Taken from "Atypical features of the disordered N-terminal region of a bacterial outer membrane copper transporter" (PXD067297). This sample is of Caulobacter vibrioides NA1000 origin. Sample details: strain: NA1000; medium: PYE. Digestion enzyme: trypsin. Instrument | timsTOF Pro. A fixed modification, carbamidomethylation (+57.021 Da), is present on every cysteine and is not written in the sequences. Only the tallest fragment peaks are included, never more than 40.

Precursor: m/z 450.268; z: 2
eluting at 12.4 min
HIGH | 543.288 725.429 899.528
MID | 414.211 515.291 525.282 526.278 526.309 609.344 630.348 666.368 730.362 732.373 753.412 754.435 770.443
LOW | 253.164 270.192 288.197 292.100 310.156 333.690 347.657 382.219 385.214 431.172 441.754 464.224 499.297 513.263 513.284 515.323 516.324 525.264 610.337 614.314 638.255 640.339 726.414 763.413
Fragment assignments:
253.164	b2-NH3
270.192	b2
385.214	b3
441.754	parent-NH3++
515.291	a5
515.323	y5
525.282	b5-H2O
543.288	b5
630.348	y6
640.339	b6
725.429	a7
753.412	b7
899.528	parent
Leading candidate: IRDASPIK (confident, 99%)
Modifications: none
Chemical formula: C39H70N12O12
Theoretical neutral mass: 898.5236 Da
Explained intensity: 65%
Backbone bonds with an ion: 5 of 7
Protein: Patatin-like phospholipase (CCNA_03494, A0A0H3CD81)
Observed mass: 898.521 Da
Stretches of unproven order: I1-R2, A4-S5